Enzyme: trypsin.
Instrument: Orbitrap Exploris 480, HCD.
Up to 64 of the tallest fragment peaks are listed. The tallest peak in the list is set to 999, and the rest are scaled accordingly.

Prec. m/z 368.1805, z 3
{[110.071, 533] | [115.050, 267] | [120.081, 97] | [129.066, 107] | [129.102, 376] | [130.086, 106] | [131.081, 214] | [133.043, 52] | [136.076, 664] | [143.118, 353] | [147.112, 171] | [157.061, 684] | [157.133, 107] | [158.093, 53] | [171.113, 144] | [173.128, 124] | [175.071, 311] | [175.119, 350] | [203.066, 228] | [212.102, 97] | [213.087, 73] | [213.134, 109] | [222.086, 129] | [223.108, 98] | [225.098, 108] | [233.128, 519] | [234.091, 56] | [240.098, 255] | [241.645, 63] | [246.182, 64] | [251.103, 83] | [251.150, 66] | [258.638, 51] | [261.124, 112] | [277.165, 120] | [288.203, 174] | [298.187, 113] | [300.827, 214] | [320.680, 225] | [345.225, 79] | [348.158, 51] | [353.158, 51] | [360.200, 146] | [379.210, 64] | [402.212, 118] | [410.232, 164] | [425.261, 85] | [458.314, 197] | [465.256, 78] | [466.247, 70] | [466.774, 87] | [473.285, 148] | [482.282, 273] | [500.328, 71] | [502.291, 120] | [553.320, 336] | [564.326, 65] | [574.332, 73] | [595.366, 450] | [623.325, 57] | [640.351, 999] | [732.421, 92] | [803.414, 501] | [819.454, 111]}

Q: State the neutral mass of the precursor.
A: 1101.520 Da = 3 × (m/z − 1.00728).

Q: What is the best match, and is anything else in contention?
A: SDPYSAGHLR (prob. 99%)

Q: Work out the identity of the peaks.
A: Imm-H 110.071, int AG 129.066, Imm-Y 136.076, y1-NH3 158.093, a2 175.071, y1 175.119, b2 203.066, int DP 213.087, y3++ 213.134, int YS-CO 223.108, int PY-CO 233.128, y4++ 241.645, int YS 251.103, int HL 251.150, int PY 261.124, y5++ 277.165, y2 288.203, y8+++ 300.827, y6++ 320.680, int SAGH 353.158, int AGHL 379.210, y7++ 402.212, y3 425.261, y4-NH3 465.256, y4 482.282, y5 553.320, y6-NH3 623.325, y6 640.351, y7 803.414